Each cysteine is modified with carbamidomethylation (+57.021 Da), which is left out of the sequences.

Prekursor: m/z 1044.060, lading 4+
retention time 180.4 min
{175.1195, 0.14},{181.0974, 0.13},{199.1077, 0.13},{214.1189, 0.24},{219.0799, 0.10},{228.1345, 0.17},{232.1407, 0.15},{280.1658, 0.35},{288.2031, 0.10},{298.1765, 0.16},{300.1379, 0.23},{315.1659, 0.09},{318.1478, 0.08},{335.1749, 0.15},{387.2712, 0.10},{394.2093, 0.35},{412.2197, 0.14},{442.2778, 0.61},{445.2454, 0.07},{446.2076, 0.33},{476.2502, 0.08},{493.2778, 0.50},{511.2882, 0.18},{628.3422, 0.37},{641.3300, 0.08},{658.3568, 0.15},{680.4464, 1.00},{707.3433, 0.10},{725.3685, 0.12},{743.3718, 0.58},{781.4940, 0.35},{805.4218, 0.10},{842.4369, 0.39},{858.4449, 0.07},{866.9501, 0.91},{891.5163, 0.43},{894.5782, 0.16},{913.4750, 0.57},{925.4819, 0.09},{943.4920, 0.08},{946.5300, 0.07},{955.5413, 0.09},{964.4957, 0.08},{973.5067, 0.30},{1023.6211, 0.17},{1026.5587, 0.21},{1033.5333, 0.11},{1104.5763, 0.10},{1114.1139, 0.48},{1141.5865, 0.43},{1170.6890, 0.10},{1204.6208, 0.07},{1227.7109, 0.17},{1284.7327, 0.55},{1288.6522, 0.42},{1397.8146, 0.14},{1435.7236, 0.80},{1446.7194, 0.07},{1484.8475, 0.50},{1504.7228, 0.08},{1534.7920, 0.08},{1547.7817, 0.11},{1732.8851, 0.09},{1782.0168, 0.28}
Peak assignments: y1 (175.1195); y2 (288.2031); y3 (387.2712); y6 (680.4464); y7 (781.4940); y8 (894.5782); y9 (1023.6211); y10 (1170.6890); y11 (1227.7109); y12 (1284.7327); y13 (1397.8146); y14 (1484.8475); y17 (1782.0168); y17^2 (891.5163); y18^2 (955.5413); y21^2 (1114.1139); y18-18^2 (946.5300); LGG internal (228.1345); SPI-18 internal (280.1658); SPI internal (298.1765); MSV-18 internal (300.1379); SVQ internal (315.1659); MSV internal (318.1478); SVQP internal (412.2197); MSVQ internal (446.2076)
Rank 1: EAMNYEGSPIKVTLATLKMSVQPTVSLGGFEITPPVVLR
Match confidence: probable
Next best: nothing close
Modifications: none
Molecular formula: C188H310N46O56S2
Bonds covered: 15 of 38
Protein match: Nucleophosmin (NPM1, P06748)
Species: Homo sapiens
Precursor neutral mass: 4172.211 Da
Order taken from the database: E1-K18, M19-V21, P23-V25, P34-V36

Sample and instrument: Sampled organism(s): Homo sapiens. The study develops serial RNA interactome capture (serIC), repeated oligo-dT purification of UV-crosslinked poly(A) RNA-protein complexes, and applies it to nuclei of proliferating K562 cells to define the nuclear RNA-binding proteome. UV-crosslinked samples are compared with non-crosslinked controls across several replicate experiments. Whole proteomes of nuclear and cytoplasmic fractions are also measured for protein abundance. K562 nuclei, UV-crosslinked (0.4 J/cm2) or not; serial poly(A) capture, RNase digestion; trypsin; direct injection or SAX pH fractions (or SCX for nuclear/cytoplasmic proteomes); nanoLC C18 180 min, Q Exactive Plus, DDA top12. Experimental condition: strain: K562; material: cytoplasmic fraction; extract: total protein; method: nanoLC-MS/MS Q Exactive Plus, data-dependent. Frag. method: HCD.